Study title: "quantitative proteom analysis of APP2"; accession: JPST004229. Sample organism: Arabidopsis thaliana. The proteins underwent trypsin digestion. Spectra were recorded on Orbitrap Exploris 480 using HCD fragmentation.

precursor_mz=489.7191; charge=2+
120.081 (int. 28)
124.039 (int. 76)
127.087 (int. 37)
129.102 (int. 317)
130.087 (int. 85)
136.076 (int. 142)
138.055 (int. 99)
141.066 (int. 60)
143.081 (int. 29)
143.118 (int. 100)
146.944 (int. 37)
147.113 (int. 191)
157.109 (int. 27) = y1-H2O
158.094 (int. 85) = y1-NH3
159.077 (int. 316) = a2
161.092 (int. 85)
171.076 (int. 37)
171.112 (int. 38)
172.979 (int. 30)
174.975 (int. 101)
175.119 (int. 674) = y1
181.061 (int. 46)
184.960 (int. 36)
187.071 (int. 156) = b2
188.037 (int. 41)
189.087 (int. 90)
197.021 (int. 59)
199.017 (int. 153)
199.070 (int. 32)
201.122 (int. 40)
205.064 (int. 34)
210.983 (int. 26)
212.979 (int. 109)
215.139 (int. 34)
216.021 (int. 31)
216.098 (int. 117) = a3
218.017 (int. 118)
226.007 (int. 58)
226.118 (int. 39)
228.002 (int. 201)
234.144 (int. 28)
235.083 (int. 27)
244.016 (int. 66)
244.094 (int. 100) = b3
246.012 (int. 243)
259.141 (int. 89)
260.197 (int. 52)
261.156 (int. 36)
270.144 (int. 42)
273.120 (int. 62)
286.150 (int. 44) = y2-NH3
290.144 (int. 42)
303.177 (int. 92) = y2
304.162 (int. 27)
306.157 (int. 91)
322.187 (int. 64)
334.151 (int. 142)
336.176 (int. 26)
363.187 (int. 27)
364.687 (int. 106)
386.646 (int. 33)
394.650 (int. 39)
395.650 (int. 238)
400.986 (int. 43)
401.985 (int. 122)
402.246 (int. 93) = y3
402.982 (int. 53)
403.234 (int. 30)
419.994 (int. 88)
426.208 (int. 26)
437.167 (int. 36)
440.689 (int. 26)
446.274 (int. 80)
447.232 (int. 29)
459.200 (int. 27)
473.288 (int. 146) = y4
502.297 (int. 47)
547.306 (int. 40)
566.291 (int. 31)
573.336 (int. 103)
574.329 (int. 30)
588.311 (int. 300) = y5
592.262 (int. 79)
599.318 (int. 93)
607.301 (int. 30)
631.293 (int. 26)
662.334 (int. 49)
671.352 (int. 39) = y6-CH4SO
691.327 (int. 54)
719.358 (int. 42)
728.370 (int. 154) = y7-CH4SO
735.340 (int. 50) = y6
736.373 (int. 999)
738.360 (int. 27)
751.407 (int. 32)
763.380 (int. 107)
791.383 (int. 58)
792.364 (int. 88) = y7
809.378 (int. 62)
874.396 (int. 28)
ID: DAGM(+15.99)DAVQR, almost certain
Modifications: oxidation on M4; Molecular formula: C37H63N13O16S; Theoretical neutral mass: 977.4236 Da; Precursor mass error: +0.0 ppm; Explained intensity: 27%; Backbone bonds with an ion: 7 of 8; Measured neutral mass: 977.424 Da